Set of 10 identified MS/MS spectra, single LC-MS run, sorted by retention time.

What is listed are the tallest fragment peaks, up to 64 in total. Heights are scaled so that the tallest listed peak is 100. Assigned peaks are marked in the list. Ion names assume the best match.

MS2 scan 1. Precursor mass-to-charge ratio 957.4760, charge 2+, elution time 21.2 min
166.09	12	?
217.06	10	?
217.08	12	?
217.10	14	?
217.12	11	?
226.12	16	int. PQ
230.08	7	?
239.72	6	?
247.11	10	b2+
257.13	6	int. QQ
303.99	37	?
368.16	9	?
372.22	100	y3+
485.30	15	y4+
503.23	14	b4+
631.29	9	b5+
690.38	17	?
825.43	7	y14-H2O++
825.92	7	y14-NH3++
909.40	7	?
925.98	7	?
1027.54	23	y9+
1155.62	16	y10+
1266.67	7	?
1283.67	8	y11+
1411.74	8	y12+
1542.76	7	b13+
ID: VM(ox)QQQQQASQQQLPQK
Confidence in the match: probable
Precursor error: -2.6 ppm
Matched intensity: 61%
Species: Bos taurus
Neutral mass: 1912.937 Da

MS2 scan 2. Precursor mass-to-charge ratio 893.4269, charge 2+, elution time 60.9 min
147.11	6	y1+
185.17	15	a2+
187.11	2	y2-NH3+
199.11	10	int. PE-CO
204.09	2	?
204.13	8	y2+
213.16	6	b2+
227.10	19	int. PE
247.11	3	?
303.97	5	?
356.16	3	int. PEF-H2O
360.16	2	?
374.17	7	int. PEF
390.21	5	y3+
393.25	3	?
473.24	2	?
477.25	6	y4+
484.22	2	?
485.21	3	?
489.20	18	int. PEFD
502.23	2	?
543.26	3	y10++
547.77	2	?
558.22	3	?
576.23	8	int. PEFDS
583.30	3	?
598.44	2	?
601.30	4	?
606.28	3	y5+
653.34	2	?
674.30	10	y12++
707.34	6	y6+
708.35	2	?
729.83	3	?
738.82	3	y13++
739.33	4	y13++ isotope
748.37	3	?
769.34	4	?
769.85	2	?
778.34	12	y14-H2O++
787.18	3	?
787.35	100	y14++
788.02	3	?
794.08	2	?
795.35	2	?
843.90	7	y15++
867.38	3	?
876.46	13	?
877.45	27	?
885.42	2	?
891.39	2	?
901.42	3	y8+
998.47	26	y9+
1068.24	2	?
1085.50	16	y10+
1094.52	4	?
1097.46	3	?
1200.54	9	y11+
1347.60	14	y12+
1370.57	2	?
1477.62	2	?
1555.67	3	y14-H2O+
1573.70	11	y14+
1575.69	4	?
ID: VLPEFDSPGHTESWGK
Confidence in the match: secure
Precursor error: +1.3 ppm
Matched intensity: 73%
Species: Bos taurus
Neutral mass: 1784.839 Da

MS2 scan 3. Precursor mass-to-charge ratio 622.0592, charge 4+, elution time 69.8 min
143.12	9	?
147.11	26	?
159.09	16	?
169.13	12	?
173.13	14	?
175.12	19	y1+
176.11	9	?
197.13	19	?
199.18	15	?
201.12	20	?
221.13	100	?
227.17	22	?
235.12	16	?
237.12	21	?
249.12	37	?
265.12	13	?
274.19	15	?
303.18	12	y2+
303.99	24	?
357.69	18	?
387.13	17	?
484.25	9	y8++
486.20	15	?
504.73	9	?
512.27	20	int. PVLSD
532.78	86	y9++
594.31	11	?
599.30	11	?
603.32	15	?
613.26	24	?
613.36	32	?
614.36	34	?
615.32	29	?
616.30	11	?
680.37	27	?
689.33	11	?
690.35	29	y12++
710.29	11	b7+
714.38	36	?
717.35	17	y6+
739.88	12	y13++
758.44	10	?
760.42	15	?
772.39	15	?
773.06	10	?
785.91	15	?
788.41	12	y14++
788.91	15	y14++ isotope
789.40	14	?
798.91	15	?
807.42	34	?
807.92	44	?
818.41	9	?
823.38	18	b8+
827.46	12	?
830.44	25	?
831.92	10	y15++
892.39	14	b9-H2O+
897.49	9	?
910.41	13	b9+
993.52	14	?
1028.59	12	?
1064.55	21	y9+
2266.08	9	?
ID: SAMAHDPISPVLSDPHLDAVEQR
Confidence in the match: secure
Precursor error: +0.4 ppm
Matched intensity: 25%
Species: Bos taurus
Neutral mass: 2484.208 Da

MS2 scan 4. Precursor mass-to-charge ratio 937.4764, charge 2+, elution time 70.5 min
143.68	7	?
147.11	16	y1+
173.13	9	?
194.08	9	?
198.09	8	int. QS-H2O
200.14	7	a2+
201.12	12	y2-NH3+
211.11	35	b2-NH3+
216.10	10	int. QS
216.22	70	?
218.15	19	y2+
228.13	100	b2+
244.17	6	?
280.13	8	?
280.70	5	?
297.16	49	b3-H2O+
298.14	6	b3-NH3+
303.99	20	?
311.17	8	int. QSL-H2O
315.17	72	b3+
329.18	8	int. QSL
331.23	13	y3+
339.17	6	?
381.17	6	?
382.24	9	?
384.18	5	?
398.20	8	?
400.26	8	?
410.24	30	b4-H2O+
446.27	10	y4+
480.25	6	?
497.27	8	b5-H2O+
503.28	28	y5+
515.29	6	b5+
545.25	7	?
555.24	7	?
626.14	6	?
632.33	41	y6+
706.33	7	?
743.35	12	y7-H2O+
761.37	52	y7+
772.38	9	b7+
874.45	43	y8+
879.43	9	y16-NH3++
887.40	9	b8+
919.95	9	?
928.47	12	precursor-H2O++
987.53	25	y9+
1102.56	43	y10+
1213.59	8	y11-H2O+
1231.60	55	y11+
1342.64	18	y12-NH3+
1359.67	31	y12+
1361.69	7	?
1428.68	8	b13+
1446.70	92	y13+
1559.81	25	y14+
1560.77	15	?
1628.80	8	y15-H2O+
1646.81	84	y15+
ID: VQSLSQEDLLEEGDLAK
Confidence in the match: secure
Precursor error: +3.5 ppm
Matched intensity: 81%
Species: Bos taurus
Neutral mass: 1872.938 Da

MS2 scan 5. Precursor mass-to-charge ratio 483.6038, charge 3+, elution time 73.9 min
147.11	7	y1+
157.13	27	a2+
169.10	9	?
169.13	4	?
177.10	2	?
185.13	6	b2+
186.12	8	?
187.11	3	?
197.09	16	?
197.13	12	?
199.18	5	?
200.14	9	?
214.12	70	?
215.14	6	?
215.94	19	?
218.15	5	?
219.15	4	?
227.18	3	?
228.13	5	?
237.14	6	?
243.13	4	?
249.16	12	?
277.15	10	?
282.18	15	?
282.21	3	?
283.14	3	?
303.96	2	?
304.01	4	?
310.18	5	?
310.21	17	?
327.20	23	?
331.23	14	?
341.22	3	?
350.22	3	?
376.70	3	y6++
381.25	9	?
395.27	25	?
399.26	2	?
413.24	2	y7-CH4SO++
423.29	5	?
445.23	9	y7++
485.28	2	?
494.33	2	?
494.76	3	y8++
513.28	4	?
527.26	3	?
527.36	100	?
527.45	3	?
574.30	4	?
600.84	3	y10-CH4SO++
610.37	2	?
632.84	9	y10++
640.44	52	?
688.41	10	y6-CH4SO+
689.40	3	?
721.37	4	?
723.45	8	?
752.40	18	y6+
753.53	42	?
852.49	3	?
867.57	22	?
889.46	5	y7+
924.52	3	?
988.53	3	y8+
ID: ALYIVHPTM(ox)FIK
Confidence in the match: probable
Precursor error: -0.1 ppm
Matched intensity: 15%
Species: Bos taurus
Neutral mass: 1447.790 Da

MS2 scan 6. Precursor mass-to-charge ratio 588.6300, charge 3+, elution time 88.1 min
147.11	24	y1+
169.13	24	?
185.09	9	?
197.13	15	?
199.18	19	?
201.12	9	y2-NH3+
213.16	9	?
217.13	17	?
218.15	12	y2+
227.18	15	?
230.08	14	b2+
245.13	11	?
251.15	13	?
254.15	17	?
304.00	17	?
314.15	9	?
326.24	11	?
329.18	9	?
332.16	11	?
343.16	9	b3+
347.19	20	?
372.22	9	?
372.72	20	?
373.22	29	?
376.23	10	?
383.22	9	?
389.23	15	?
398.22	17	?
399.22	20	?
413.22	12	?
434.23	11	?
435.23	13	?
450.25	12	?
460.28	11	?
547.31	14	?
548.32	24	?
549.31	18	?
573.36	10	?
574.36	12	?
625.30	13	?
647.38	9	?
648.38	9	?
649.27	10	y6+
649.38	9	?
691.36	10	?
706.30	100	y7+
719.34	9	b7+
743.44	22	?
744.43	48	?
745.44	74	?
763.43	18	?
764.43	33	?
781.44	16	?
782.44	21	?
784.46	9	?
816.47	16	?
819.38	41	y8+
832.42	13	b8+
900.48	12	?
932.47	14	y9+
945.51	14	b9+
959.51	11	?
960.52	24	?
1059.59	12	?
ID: NDLGVGYLLIGDNDSAK
Confidence in the match: secure
Precursor error: -3.2 ppm
Matched intensity: 24%
Species: Bos taurus
Neutral mass: 1762.868 Da

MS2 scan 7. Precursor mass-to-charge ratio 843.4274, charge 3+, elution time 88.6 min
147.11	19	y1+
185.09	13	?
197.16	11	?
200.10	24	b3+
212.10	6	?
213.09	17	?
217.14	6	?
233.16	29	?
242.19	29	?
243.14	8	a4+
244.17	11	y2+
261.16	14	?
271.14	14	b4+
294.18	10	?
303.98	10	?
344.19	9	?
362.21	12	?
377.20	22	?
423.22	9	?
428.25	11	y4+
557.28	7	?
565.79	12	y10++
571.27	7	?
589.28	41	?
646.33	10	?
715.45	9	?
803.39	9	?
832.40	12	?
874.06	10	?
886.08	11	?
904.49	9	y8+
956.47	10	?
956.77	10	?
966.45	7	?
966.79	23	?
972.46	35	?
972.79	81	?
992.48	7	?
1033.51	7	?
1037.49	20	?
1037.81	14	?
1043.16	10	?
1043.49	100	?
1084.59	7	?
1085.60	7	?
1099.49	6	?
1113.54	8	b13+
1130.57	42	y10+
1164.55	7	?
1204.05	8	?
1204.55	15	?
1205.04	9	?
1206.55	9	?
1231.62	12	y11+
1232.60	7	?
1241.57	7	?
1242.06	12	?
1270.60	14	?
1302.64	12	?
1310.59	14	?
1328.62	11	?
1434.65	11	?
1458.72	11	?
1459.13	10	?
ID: GAAAPSFSPAAGQLATPESFIEPSPK
Confidence in the match: probable
Precursor error: +0.4 ppm
Matched intensity: 17%
Species: Bos taurus
Neutral mass: 2527.260 Da

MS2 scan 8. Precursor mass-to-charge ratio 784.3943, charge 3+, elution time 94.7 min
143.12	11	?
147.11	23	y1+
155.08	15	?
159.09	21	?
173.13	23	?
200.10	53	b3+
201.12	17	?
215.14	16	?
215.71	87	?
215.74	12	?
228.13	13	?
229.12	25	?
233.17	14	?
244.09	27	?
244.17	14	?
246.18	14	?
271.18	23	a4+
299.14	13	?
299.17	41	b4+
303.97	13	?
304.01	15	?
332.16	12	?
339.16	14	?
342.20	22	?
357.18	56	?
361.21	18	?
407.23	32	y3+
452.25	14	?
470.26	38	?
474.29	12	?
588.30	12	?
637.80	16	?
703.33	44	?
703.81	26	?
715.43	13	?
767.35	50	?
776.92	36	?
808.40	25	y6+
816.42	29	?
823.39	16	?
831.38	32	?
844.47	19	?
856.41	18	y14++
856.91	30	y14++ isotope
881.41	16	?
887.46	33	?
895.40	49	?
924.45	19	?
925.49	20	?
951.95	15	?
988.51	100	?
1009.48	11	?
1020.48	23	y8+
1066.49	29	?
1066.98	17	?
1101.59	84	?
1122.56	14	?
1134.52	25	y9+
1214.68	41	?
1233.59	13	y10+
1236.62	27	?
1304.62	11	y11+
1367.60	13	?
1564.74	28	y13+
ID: GAAVVELFPYAVNPDHYTPYK
Confidence in the match: secure
Precursor error: -1.0 ppm
Matched intensity: 21%
Neutral mass: 2350.161 Da
Likely also present: EREM(ox)AEIRDQMQQQLNDYEQLLDVK [z=4] - y2+ 246.18, y3+ 361.21, y4+ 474.29, y6+ 715.43, y7+ 844.47, y9+ 1122.56, y10+ 1236.62

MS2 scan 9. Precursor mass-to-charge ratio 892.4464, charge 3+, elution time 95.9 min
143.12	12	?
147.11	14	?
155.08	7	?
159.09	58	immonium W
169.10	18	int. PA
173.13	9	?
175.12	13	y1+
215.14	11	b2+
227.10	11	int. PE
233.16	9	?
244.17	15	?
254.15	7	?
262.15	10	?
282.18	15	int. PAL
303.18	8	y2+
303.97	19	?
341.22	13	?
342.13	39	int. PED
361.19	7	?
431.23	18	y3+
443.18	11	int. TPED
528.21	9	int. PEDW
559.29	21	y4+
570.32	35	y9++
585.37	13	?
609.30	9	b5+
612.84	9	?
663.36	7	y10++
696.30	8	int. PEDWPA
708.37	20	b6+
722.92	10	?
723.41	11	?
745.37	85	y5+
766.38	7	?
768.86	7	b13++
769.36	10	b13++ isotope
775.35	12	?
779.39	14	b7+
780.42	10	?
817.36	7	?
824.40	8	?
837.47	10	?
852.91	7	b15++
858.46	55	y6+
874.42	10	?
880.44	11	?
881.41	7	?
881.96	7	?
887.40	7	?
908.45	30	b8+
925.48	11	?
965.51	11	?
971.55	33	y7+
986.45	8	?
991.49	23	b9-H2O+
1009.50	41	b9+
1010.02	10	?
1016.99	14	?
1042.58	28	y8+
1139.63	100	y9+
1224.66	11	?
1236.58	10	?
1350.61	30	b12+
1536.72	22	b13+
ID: LTEHQVAETPEDWPALIWQQQR
Confidence in the match: secure
Precursor error: +1.3 ppm
Matched intensity: 70%
Species: Bos taurus
Neutral mass: 2674.317 Da

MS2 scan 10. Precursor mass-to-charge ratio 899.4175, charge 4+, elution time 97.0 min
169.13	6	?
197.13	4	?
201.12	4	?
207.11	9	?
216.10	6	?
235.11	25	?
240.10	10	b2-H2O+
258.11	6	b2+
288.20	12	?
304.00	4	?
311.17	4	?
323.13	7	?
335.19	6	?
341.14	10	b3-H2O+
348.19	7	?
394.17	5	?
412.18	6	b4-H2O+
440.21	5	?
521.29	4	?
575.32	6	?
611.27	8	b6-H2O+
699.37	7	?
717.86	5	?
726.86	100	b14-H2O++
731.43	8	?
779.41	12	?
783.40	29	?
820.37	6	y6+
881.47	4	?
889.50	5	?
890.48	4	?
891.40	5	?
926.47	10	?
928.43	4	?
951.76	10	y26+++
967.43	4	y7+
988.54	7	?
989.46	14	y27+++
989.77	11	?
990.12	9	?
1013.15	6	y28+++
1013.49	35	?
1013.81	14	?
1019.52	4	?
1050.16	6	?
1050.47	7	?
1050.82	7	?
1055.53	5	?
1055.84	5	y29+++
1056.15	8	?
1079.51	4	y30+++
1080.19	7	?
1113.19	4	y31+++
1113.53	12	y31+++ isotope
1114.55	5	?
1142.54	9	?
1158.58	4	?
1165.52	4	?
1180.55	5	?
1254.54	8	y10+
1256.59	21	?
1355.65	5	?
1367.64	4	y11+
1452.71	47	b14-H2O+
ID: EQTAQAIANTAHAYENSGVEAALSEAFHEEYSR
Confidence in the match: probable
Precursor error: +3.2 ppm
Matched intensity: 41%
Species: Bos taurus
Neutral mass: 3593.641 Da

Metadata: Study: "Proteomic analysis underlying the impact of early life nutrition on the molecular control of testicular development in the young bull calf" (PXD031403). Species sampled: Bos taurus. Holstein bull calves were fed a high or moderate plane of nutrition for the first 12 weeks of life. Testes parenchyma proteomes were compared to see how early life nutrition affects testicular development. The proteins were cleaved with trypsin. Fragmentation was carried out by HCD, with Q Exactive as the instrument.